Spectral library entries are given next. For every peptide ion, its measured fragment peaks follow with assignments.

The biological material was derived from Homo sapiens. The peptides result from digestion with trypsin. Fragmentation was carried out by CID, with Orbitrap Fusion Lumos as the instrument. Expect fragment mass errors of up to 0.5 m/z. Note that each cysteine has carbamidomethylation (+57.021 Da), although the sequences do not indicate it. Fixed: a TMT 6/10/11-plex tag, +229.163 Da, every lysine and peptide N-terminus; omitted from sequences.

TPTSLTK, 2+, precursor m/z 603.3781
230.16  18
287.20  11
303.24  12 [a1]
331.24  38 [b1]
344.39  6
376.30  17 [y1]
415.32  6
474.50  5
477.48  9 [y2]
494.65  6
538.72  8
562.32  8
567.84  5
570.93  8
572.06  6
572.89  6
581.39  45
582.55  7
585.23  10
586.08  8
588.08  5
589.15  7
590.47  7 [y3]
594.55  100 [p-H2O^2]
595.48  17
597.59  8
644.40  6
659.51  10 [y4-H2O]
677.52  6 [y4]
707.02  7
791.59  7
830.47  6 [b6]
875.63  98 [y6]
876.68  6 [y6+i]
976.62  12
1047.65  8
1048.63  19
1049.63  17
1050.65  20
1051.67  22
Reliability: 95%